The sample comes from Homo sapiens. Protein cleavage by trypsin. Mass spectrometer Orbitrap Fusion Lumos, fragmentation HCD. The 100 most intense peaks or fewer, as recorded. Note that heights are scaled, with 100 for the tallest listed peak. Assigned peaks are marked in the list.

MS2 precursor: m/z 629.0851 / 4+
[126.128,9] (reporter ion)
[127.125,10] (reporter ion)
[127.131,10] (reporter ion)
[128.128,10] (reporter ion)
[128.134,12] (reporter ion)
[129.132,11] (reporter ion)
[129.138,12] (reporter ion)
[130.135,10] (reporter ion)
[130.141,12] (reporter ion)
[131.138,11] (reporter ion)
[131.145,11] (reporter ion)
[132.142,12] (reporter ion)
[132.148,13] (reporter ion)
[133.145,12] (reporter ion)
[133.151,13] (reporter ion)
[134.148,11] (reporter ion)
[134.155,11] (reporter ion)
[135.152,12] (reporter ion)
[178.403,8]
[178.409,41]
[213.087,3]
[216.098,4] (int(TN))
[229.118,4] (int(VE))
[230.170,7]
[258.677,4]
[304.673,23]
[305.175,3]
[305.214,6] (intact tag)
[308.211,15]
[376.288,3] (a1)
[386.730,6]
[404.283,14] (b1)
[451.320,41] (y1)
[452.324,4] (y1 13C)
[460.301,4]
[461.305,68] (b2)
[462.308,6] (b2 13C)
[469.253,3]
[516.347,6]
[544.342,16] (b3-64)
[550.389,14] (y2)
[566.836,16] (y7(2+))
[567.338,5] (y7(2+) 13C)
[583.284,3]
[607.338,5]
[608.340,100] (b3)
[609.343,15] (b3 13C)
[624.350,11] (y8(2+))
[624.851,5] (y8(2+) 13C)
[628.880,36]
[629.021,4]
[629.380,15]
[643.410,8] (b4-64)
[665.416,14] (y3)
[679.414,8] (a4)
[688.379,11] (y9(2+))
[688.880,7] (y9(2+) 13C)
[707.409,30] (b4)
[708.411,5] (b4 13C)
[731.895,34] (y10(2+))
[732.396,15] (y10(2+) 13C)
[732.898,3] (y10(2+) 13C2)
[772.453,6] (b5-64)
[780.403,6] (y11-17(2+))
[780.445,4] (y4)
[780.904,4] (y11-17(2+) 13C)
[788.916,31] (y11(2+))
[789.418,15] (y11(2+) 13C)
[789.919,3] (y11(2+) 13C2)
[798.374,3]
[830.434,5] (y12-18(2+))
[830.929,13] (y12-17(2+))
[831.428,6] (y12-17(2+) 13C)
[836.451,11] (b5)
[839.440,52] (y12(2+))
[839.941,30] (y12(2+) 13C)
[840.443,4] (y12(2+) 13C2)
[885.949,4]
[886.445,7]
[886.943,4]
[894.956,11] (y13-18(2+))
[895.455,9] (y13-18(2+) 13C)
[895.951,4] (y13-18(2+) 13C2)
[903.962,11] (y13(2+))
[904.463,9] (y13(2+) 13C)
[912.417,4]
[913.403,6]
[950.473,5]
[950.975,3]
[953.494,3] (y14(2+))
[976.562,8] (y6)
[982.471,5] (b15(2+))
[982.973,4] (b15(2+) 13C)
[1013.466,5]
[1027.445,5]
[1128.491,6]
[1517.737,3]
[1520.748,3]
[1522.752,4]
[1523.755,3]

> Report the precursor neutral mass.
With 1.00728 as the proton mass, (m/z − 1.00728) × 4 = 2512.311 Da.

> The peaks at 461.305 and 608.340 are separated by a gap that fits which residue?
The residue mass of methionine (M) with oxidation is 147.035, which matches the gap of 147.035.

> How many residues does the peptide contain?
Its length is 17 residues.

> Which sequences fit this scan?
(tmtpro)-VGM(ox)VETNSQDRPVDDVK(tmtpro)
Conf.: 0.99

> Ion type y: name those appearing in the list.
y1, y2, y3, y4, y6, y7, y8, y9, y10, y11, y12, y13 and y14.

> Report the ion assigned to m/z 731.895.
The signal at m/z 731.895 corresponds to y10(2+), namely the last 10 residues (SQDRPVDDVK), charge 2+.

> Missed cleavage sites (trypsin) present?
No missed sites.

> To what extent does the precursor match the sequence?
The m/z calculates to 629.0845, so the error is +1.0 ppm.